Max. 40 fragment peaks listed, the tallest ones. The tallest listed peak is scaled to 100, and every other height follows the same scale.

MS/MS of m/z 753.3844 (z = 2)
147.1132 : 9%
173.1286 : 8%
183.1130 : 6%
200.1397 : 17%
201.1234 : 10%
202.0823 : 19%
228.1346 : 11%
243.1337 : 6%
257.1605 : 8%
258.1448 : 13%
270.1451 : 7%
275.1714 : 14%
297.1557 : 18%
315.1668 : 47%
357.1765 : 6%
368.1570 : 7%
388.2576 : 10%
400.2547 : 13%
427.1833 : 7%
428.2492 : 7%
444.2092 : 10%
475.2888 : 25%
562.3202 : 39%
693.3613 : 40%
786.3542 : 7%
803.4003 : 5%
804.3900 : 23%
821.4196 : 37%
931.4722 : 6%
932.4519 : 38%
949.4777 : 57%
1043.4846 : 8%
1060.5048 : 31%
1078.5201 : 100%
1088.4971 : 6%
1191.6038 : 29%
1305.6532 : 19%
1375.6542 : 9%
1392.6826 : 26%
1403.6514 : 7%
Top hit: ISNLEQQMSSLQK, probability 0.99
Modifications: none
Formula: C62H108N18O23S
Error: -0.9 ppm
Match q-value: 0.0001
Source protein: Golgin subfamily A member 2 (LOC113501252, A0A7E5WBU3)
Residues: 254-266
Organism: Trichoplusia ni
Assignments: y1 147.1132, a2 173.1286, b2-H2O 183.1130, int(NL-CO) 200.1397, b2 201.1234, int(SN) 202.0823, int(NL) 228.1346, int(LE) 243.1337, y2-H2O 257.1605, y2-NH3 258.1448, y2 275.1714, b3-H2O 297.1557, b3 315.1668, int(NLE) 357.1765, y3 388.2576, a4 400.2547, b4 428.2492, int(SNLE) 444.2092, y4 475.2888, y5 562.3202, y6 693.3613, y7-NH3 804.3900, y7 821.4196, y8-H2O 931.4722, y8-NH3 932.4519, y8 949.4777, y9-H2O 1060.5048, y9 1078.5201, y10 1191.6038, y11 1305.6532, y12-NH3 1375.6542, y12 1392.6826

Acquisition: Species listed for the study: Spodoptera frugiperda and Trichoplusia ni. The sample: strain: High Five; material: cells; extract: tryptic peptides, high pH reversed-phase prefractionated; method: MaxQuant Andromeda peak list, HCD FTMS. Digestion of the proteins employed trypsin. Note that fragments of known charge are reported as if singly charged.